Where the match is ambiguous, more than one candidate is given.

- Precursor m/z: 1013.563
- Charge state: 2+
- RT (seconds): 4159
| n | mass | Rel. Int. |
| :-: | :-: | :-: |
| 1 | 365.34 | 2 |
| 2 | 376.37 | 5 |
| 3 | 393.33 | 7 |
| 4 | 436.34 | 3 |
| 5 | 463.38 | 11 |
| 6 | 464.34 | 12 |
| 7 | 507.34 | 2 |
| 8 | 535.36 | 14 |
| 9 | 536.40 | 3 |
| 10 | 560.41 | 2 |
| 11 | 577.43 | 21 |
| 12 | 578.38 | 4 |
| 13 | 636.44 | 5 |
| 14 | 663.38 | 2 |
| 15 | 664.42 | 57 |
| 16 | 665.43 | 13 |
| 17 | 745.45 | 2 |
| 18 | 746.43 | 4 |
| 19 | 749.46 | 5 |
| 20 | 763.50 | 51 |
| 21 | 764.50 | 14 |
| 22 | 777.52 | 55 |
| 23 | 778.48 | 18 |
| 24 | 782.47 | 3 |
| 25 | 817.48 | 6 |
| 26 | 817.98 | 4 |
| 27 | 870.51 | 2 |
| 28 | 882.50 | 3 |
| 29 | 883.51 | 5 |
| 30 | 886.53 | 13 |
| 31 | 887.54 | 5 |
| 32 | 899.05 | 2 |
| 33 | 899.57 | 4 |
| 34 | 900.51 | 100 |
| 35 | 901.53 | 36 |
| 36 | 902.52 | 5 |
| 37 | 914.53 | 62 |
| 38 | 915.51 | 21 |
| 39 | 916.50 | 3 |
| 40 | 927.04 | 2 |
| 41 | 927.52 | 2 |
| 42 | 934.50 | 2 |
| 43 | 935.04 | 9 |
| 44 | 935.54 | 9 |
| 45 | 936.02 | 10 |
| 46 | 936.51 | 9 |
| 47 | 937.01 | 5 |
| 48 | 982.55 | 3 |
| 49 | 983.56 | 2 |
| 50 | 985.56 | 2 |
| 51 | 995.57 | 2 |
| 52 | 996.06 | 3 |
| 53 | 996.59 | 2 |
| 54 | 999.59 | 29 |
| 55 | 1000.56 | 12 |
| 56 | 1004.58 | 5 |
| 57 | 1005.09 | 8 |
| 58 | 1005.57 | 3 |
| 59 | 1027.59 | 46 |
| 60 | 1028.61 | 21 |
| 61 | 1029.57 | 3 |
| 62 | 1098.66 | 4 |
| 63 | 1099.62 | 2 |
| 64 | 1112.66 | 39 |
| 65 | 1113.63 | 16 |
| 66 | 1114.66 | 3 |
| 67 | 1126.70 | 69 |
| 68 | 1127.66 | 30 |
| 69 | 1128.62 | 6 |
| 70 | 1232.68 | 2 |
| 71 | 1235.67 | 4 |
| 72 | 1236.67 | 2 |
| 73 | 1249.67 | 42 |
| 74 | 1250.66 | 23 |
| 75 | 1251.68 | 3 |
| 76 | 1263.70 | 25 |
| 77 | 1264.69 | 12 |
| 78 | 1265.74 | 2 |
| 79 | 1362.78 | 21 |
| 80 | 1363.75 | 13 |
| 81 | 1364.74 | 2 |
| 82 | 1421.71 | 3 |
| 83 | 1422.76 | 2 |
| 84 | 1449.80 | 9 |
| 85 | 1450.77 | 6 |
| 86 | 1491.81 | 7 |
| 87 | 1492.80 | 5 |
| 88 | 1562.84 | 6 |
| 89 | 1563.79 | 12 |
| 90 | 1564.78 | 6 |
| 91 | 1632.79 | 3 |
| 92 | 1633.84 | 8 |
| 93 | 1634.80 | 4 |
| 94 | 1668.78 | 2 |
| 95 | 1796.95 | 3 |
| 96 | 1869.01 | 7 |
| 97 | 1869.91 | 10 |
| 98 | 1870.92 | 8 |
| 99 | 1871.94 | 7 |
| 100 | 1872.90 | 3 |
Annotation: {"900.51": "y5", "1126.70": "b8", "914.53": "b6", "664.42": "b4", "777.52": "b5", "763.50": "y4", "1027.59": "b7", "1249.67": "y8", "1112.66": "y7", "901.53": "y5 isotope", "1127.66": "b8 isotope", "999.59": "y6", "1263.70": "b9", "1250.66": "y8 isotope", "577.43": "y3", "1028.61": "b7 isotope", "1362.78": "y9", "915.51": "b6 isotope", "778.48": "b5 isotope", "1113.63": "y7 isotope", "764.50": "y4 isotope", "535.36": "b3", "665.43": "b4 isotope", "1363.75": "y9 isotope", "886.53": "a6", "464.34": "b2", "1000.56": "y6 isotope", "1563.79": "b11", "1264.69": "b9 isotope", "463.38": "y2", "1449.80": "b10", "1491.81": "y10", "393.33": "b1", "1562.84": "y11", "1564.78": "b11 isotope", "1450.77": "b10 isotope", "636.44": "a4", "1004.58": "precursor-H2O 2+", "883.51": "y5-NH3", "749.46": "a5", "376.37": "y1", "1492.80": "y10 isotope", "1098.66": "a8", "578.38": "y3 isotope", "982.55": "y6-NH3", "1632.79": "b12-H2O", "882.50": "y5-H2O", "536.40": "b3 isotope", "436.34": "a2", "745.45": "y4-H2O", "560.41": "y3-NH3", "983.56": "y6-NH3 isotope", "1232.68": "y8-NH3", "365.34": "a1", "507.34": "a3"}
Assignment: [TMT6plex]-YAAELHLVHWNSK[TMT6plex]
Confidence: 0.99
PTMs: a TMT 6/10/11-plex tag on the N-terminus and a TMT 6/10/11-plex tag on K13
Molecular formula: C89[13C]8H146N22[15N]2O23
Theoretical neutral mass: 2025.1202 Da
Share of listed intensity explained: 84%
Bond coverage: 12 of 12
Protein match: Carbonic anhydrase 3 (CA3, Q3SZX4)
Residues: 114-126
Precursor neutral mass: 2025.111 Da
Residues the ladder does not order: none

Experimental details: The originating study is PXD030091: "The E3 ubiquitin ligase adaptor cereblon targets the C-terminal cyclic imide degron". The study's record names Homo sapiens and Bos taurus. Experimental condition: material: eye lens; extract: tryptic peptides, high-pH reversed-phase fraction; fraction: 4. Proteins were digested with trypsin. The instrument was Orbitrap Fusion Lumos, and the fragmentation method was CID. MS2 resolution: low (0.5 m/z tolerance).